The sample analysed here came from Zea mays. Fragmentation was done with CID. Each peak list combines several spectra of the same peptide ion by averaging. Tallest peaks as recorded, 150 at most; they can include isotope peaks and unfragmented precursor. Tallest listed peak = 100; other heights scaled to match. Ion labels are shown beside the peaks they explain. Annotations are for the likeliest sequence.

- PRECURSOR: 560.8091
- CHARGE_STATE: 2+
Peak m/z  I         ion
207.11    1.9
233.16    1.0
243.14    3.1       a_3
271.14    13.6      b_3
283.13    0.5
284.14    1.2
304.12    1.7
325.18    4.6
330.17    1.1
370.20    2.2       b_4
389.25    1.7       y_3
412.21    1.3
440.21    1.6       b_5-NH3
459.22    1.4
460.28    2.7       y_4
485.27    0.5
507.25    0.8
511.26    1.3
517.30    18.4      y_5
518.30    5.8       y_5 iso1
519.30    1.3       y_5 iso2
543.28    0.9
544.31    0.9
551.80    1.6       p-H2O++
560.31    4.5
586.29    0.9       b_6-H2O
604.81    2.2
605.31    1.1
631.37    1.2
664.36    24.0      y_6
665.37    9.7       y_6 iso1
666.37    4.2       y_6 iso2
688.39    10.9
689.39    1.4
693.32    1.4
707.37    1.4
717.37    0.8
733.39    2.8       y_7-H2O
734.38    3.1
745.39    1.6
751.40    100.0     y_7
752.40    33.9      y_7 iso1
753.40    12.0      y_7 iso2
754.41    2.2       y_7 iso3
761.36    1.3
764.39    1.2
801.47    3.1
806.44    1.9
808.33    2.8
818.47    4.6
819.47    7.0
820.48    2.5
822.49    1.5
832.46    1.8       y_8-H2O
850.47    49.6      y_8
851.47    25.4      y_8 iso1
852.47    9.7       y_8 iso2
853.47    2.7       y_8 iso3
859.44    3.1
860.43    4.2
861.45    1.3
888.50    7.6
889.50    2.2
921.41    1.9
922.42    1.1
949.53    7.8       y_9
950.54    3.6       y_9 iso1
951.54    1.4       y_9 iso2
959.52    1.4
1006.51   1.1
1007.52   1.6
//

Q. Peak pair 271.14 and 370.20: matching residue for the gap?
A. Measured gap 99.06 versus residue mass 99.07: a match to valine (V).

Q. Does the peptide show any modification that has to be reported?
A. Negative.

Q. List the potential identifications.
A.
  GNVVSFGATIR, probability 99%